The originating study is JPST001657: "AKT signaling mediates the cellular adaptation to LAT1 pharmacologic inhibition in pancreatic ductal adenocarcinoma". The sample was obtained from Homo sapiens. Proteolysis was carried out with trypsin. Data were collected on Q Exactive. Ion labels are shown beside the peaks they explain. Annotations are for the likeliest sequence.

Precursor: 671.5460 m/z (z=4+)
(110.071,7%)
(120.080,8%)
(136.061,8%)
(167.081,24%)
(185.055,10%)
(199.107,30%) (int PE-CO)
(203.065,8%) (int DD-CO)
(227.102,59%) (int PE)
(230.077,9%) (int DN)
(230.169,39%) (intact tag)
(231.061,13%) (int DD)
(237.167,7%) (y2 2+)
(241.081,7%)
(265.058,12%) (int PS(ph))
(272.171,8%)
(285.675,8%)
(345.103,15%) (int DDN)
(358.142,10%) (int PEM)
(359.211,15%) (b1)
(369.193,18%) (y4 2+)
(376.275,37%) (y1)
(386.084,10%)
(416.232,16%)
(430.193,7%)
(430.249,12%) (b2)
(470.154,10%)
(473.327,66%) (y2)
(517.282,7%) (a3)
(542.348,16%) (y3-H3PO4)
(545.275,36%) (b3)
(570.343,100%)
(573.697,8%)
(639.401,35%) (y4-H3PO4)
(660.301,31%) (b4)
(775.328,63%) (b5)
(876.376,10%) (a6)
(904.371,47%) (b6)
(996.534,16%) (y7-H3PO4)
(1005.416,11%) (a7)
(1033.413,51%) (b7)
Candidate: (tmt)-EADDDEEVDDNIPEMPS(ph)PK(tmt)
ID confidence: near certain
Mods: a TMT 6/10/11-plex tag on the N-terminus, phosphorylation on S17 and a TMT 6/10/11-plex tag on K19; Monoisotopic mass: 2682.1661 Da; Share of listed intensity explained: 74%; Cleavages seen: 10 of 18; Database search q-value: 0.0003; Order taken from the database: V8-M15, P16-S17